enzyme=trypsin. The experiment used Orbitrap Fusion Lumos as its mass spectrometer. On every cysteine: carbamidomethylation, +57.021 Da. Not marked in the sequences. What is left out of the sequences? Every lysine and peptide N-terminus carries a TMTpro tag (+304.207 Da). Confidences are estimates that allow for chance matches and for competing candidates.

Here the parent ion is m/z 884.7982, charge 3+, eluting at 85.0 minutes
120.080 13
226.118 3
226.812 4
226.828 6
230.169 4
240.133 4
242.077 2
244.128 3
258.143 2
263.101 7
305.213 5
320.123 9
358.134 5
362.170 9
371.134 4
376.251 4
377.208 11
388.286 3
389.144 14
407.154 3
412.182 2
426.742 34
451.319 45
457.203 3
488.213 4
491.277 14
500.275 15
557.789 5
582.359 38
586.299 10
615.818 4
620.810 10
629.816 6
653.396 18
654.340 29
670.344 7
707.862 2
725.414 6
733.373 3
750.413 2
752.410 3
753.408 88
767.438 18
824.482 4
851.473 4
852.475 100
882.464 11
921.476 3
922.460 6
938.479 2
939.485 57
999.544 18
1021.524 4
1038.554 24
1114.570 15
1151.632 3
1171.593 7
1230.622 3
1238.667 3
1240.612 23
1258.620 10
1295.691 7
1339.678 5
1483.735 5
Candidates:
  ADYVVFN(deam)GSVGSLVGDNAMK	firm, 99%
Modifications: deamidation on N7
Formula: C105[13C]14H188N24[15N]4O37S
Monoisotopic mass: 2651.3762 Da
Share of listed intensity explained: 79%
Source protein: Copper-containing nitrite reductase (Bd2608, Q6MK08)
Precursor neutral mass: 2651.373 Da
Peaks accounted for: 120.080 (imm. F); 226.118 (GSV-H2O internal); 240.133 (GSL-H2O internal); 244.128 (GSV internal); 258.143 (GSL internal); 263.101 (FN(deam) internal); 305.213 (whole tag); 320.123 (FN(deam)G internal); 358.134 (GDNA internal); 362.170 (VFN(deam) internal); 376.251 (b1); 407.154 (FN(deam)GS internal); 451.319 (y1); 491.277 (b2); 582.359 (y2); 653.396 (y3); 654.340 (b3); 725.414 (a4); 750.413 (y4-NH3); 753.408 (b4); 767.438 (y4); 824.482 (a5); 852.475 (b5); 882.464 (y5); 921.476 (y6-H2O); 922.460 (y6-NH3); 939.485 (y6); 999.544 (b6); 1021.524 (y7-NH3); 1038.554 (y7); 1114.570 (b7); 1151.632 (y8); 1171.593 (b8); 1230.622 (a9); 1238.667 (y9); 1240.612 (b9-H2O); 1258.620 (b9); 1295.691 (y10); 1339.678 (b10-H2O); 1483.735 (b12-H2O)